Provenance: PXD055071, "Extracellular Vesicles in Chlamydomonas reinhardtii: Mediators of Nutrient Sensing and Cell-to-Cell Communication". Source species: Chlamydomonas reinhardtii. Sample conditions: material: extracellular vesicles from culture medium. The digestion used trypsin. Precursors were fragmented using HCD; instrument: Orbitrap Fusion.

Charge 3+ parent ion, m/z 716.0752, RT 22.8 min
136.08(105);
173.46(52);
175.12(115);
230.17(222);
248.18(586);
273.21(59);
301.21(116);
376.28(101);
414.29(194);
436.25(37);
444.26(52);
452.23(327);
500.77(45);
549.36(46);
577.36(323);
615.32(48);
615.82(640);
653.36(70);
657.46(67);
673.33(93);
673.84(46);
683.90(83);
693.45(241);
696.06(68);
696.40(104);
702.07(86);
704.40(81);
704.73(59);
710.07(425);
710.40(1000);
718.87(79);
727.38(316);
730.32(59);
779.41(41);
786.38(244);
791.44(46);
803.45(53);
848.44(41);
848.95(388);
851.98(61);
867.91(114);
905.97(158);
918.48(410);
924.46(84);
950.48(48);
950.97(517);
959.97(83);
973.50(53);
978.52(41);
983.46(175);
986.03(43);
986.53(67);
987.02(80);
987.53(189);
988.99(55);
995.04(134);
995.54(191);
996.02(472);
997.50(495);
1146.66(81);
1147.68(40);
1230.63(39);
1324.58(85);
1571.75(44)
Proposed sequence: none found